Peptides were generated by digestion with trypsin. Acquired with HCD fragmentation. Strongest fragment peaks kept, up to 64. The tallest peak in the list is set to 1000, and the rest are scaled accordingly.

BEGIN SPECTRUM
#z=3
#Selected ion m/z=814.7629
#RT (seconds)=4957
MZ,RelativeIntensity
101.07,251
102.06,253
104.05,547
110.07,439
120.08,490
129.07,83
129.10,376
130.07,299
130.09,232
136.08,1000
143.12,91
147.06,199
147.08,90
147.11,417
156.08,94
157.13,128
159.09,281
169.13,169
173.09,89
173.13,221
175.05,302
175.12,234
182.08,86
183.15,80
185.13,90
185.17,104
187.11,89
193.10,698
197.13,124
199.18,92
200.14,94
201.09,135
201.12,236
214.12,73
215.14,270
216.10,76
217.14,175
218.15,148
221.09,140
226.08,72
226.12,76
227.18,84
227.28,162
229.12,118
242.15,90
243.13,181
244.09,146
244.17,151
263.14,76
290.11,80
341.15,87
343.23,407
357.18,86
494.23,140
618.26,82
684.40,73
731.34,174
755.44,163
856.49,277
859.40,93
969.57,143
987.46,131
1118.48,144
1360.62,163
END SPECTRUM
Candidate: PGEGYNIQQMLEILTAQNVPVK - almost certain, 99%
Modifications: none | Elemental formula: C108H176N28O34S | Precursor error: +1.8 ppm | Matched intensity: 41% | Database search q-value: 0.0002 | Precursor neutral mass: 2441.267 Da
Interpreted peaks: 136.08 = Imm-Y; 104.05 = Imm-M; 147.11 = y1; 343.23 = y3; 129.10 = y1-H2O; 856.49 = y8; 102.06 = Imm-E; 101.07 = Imm-Q; 130.09 = y1-NH3; 731.34 = b7; 755.44 = y7; 1360.62 = b12; 244.09 = internal GEG; 969.57 = y9; 987.46 = b9; 859.40 = b8; 341.15 = b4; 618.26 = b6; 684.40 = y6; 226.08 = internal GEG-H2O